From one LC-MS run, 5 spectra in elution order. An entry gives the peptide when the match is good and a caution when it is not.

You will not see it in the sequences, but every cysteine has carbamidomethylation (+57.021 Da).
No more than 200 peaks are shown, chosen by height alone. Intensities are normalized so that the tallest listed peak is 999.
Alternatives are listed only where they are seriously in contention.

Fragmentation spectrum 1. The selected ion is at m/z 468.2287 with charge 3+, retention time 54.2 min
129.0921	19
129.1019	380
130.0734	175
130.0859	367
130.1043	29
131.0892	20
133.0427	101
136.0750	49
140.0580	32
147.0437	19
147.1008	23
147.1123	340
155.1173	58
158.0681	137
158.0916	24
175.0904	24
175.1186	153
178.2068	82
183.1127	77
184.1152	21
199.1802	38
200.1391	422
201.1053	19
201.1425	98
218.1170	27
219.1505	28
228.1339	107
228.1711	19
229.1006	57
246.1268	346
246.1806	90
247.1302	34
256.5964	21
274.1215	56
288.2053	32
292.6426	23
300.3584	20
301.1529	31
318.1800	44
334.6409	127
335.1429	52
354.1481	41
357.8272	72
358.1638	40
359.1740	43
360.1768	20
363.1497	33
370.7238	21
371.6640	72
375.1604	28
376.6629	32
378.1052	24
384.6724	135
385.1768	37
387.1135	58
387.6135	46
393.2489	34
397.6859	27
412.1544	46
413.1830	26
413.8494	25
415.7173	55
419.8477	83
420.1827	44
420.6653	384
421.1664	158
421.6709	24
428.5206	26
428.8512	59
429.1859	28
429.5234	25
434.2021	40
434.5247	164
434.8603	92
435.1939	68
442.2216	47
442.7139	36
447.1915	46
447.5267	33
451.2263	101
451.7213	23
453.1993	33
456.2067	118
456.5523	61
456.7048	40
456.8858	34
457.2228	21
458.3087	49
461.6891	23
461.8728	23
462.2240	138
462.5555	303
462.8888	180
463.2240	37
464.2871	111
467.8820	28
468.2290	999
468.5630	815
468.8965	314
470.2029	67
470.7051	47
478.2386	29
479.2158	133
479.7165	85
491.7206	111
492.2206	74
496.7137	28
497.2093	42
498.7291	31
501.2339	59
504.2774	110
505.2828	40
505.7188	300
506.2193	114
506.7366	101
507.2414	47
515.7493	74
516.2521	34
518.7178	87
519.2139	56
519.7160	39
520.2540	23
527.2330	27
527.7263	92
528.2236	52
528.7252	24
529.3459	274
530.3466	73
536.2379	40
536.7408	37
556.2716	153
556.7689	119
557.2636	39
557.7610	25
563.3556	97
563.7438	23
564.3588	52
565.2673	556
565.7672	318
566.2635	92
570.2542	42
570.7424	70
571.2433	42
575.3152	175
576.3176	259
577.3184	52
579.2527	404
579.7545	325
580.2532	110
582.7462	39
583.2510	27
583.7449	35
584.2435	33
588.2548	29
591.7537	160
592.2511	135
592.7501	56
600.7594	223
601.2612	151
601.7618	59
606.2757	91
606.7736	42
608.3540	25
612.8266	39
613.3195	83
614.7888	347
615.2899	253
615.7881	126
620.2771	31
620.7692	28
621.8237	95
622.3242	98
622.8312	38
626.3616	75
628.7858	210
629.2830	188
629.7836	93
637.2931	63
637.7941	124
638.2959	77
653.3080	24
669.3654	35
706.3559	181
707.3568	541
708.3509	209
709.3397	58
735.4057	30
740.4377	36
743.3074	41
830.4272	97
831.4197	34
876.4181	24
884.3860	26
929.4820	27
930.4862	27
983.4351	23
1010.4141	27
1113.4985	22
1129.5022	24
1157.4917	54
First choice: CLVEKGDVAFVK with a calcium ion in place of two protons (+37.947 Da) (unlocalised) - 0.90
Fragment assignments:
ion	m/z
y1	147.11
y2	246.18
y3	393.25
y4	464.29
y5	563.36
y7	735.41
y9^2	515.75
y11^2	621.82
b2	274.12
b5^2	334.64
b6^2	363.15
b7^2	420.67
b8^2	470.20
b9^2	505.72
b10	1157.49
b10^2	579.25
b11^2	628.79
y1-H2O	129.10
y1-NH3	130.09
y2-H2O	228.17
y9-H2O^2	506.74
y10-H2O^2	556.27
b6-H2O^2	354.15
b7-NH3^2	412.15
b8-NH3^2	461.69
b9-H2O^2	496.71
b9-NH3^2	497.21
b10-NH3^2	570.74
b11-NH3^2	620.28
a1	133.04
a2	246.13
a10	1129.50
precursor-H2O^3	462.22
precursor-NH3^3	462.56
precursor^3	468.23
internal KGD	301.15
internal VAF	318.18
y1-H2O isotope	130.10
y1-NH3 isotope	131.09
a2 isotope	247.13
b5^2 isotope	335.14
b7^2 isotope	421.17
b7^2 2nd isotope	421.67
precursor-NH3^3 isotope	462.89
precursor-NH3^3 2nd isotope	463.22
precursor^3 isotope	468.56
precursor^3 2nd isotope	468.90
b8^2 isotope	470.71
b9^2 isotope	506.22
y9-H2O^2 isotope	507.24
y9^2 isotope	516.25
y10-H2O^2 isotope	556.77
y5 isotope	564.36
b10-NH3^2 isotope	571.24
b10^2 isotope	579.75
b10^2 2nd isotope	580.25
y11^2 isotope	622.32
y11^2 2nd isotope	622.83
b11^2 isotope	629.28
b11^2 2nd isotope	629.78

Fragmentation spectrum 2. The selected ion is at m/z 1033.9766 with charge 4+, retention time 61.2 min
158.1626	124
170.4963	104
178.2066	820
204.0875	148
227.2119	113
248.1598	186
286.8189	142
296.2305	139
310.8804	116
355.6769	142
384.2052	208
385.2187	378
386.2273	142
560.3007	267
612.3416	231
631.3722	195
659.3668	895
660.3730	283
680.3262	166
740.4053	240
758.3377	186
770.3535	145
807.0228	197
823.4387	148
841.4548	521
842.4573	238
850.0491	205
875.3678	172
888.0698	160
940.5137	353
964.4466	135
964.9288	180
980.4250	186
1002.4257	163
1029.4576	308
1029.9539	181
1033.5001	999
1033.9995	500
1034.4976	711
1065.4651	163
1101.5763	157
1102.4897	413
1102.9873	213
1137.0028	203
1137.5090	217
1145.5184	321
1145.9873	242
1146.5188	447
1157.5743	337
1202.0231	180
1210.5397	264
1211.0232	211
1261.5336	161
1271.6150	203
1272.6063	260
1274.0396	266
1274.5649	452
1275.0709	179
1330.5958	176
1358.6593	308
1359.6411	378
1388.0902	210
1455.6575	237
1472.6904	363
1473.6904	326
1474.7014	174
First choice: KFFHVPNCDKHEVCEEFSQQLNSNGCVTQQVHTK picked at isotope +1 - 0.90
PTMs: only the fixed ones | Intensity explained: 54% | Backbone bonds with an ion: 20 of 33 | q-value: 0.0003 | Protein's organism: Macaca mulatta
Fragment assignments:
ion	m/z
y2	248.16
y3	385.22
y5	612.34
y6	740.41
y7	841.45
y8	940.51
y10	1157.57
y11	1271.62
y12	1358.66
y13	1472.69
y32^4	964.93
b4	560.30
b5	659.37
b9	1145.52
b12^2	770.35
b15^2	964.45
b17^2	1102.49
b18^2	1145.99
b19^3	807.02
b20^2	1274.04
b21^2	1330.60
y7-H2O	823.44
y13-NH3	1455.66
b18-H2O^2	1137.00
a5	631.37
precursor-NH3^4	1029.46
internal FHV	384.21
b5 isotope	660.37
y7 isotope	842.46
b17^2 isotope	1102.99
b18-H2O^2 isotope	1137.51
b9 isotope	1146.52
y13 isotope	1473.69
y13 2nd isotope	1474.70

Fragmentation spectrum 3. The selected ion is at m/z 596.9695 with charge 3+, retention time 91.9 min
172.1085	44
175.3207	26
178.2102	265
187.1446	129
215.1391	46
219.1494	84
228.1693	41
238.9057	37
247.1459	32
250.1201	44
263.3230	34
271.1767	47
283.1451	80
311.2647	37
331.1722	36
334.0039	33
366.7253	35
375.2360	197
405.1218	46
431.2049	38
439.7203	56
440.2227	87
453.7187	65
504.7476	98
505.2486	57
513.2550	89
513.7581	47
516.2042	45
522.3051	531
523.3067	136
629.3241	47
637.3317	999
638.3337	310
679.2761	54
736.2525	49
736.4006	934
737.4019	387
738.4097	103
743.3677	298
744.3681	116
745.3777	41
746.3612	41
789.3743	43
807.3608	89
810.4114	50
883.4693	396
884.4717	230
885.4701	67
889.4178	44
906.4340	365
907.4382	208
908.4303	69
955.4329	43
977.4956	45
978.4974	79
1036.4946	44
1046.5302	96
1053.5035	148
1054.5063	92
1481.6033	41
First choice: VKGGEGTNYFVDFSVR(+14.02) - 0.90
PTMs: methylation on R16 | Error: +1.4 ppm | Intensity explained: 75% | Backbone bonds with an ion: 8 of 15 | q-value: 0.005 | Protein's organism: Macaca mulatta
Fragment assignments:
ion	m/z
y3	375.24
y4	522.31
y5	637.33
y6	736.40
y7	883.47
y8	1046.53
b2	228.17
b7	629.32
b8	743.37
b9	906.43
b9^2	453.72
b10	1053.50
y1-NH3	172.11
y2-NH3	271.18
internal FV-CO	219.15
internal FV	247.15
y4 isotope	523.31
y5 isotope	638.33
y6 isotope	737.40
y6 2nd isotope	738.41
b8 isotope	744.37
b8 2nd isotope	745.38
y7 isotope	884.47
y7 2nd isotope	885.47
b9 isotope	907.44
b10 isotope	1054.51

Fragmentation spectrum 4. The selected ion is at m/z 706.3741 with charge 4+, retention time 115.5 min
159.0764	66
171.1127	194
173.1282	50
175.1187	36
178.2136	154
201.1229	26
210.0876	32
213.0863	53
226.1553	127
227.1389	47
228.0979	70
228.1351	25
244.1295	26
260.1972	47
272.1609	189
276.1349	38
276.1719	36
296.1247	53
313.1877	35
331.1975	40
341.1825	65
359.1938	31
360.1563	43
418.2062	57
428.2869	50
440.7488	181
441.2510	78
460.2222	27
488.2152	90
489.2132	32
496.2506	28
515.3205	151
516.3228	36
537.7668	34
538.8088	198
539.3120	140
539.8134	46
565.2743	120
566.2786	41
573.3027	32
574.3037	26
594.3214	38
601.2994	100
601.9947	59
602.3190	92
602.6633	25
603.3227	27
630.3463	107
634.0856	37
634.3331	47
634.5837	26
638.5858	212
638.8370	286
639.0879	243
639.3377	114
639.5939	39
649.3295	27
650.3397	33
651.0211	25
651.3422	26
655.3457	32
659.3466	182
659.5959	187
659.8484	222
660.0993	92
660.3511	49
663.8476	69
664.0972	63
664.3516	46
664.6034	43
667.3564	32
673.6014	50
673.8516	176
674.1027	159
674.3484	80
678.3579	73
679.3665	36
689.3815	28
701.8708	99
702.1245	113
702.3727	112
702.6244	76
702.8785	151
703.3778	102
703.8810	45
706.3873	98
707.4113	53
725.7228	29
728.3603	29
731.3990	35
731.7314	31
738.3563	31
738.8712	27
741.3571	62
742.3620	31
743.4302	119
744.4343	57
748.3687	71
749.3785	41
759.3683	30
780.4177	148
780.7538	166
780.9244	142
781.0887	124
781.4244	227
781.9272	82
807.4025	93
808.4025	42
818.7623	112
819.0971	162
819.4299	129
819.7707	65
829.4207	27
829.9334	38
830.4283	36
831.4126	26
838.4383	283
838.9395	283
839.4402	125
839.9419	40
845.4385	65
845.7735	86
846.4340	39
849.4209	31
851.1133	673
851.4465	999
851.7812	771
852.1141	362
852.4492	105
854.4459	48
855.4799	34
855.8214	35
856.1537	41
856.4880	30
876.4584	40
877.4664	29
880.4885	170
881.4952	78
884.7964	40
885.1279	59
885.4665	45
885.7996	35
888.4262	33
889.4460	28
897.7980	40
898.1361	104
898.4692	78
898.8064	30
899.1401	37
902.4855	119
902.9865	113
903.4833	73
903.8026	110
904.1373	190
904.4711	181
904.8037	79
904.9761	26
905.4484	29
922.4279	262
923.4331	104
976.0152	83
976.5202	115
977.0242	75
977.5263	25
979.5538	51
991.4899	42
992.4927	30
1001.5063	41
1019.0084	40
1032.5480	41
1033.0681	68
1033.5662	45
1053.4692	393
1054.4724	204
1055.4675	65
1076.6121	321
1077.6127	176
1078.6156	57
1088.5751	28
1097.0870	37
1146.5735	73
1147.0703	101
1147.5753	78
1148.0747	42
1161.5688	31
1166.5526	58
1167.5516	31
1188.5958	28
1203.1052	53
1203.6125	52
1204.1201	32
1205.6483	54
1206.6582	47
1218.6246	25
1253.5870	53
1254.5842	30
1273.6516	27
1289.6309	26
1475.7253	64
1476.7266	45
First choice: LGTPDFQLFKN(+0.98)GVAQEPVHLDSPAIK - 0.70
Fragment assignments:
ion	m/z
y2	260.20
y4	428.29
y5	515.32
y6	630.35
y7	743.43
y8	880.49
y8^2	440.75
y9	979.55
y10	1076.61
y10^2	538.81
y11	1205.65
y12^2	667.36
y13^2	702.88
y16^2	838.44
y17^2	902.49
y17^3	601.99
y18^2	976.02
y18^3	651.02
y20^3	731.40
y21^3	780.42
y22^3	818.76
y23^3	851.11
y23^4	638.59
y24^3	884.80
y24^4	663.85
y25^3	903.80
b2	171.11
b3	272.16
b7	759.37
y11-H2O^2	594.32
y22-H2O^2	1218.62
b7-H2O	741.36
b8-H2O	854.45
b9-H2O	1001.51
precursor-H2O^4	701.87
precursor-NH3^4	702.12
internal GT	159.08
internal PD	213.09
internal GVA	228.14
internal KN(+0.98)	244.13
internal FQ	276.13
internal FK	276.17
internal PDF	360.16
internal PDFQ	488.22
internal PDFQL	601.30
internal PVHLDS	649.33
internal PDFQLF	748.37
y8^2 isotope	441.25
y5 isotope	516.32
y10^2 isotope	539.31
y10^2 2nd isotope	539.81
y23^4 isotope	638.84
y23^4 2nd isotope	639.09
y23^4 3rd isotope	639.34
y24^4 isotope	664.10
y24^4 2nd isotope	664.35
y24^4 3rd isotope	664.60
precursor-NH3^4 isotope	702.37
precursor-NH3^4 2nd isotope	702.62
y13^2 isotope	703.38
y13^2 2nd isotope	703.88
y20^3 isotope	731.73
b7-H2O isotope	742.36
y7 isotope	744.43
internal PDFQLF isotope	749.38
y21^3 isotope	780.75
y21^3 2nd isotope	781.09
y21^3 3rd isotope	781.42
y22^3 isotope	819.10
y22^3 2nd isotope	819.43
y22^3 3rd isotope	819.77
y16^2 isotope	838.94
y16^2 2nd isotope	839.44
y16^2 3rd isotope	839.94
y23^3 isotope	851.45
y23^3 2nd isotope	851.78
y23^3 3rd isotope	852.11
y8 isotope	881.50
y24^3 isotope	885.13
y24^3 2nd isotope	885.47
y24^3 3rd isotope	885.80
y17^2 isotope	902.99
y17^2 2nd isotope	903.48
y25^3 isotope	904.14
y25^3 2nd isotope	904.47
y25^3 3rd isotope	904.80
y18^2 isotope	976.52
y18^2 2nd isotope	977.02
y18^2 3rd isotope	977.53
y10 isotope	1077.61
y10 2nd isotope	1078.62
y11 isotope	1206.66

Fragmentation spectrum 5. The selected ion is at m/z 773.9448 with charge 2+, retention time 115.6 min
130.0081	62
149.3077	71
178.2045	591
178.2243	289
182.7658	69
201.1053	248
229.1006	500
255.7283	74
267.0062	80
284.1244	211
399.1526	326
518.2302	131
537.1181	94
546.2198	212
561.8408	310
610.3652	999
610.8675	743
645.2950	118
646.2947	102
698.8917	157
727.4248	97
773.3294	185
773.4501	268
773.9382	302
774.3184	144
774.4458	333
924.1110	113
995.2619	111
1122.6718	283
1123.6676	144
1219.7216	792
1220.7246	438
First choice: PMVPPGIKYLYLR - 0.90
PTMs: none | Error: +0.6 ppm | Intensity explained: 53% | Backbone bonds with an ion: 4 of 12 | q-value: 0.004 | Protein's organism: Macaca mulatta
Fragment assignments:
ion	m/z
y5	727.42
y9	1122.67
y9^2	561.84
y10	1219.72
y10^2	610.37
b2	229.10
a2	201.11
y10^2 isotope	610.87
y9 isotope	1123.67
y10 isotope	1220.72

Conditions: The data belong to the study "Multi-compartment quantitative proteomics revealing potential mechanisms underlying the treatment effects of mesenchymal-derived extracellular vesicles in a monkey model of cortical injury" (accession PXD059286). Origin (species): Macaca mulatta. Peptides were produced with trypsin as the protease. Instrument and fragmentation method: Orbitrap Fusion Lumos, HCD.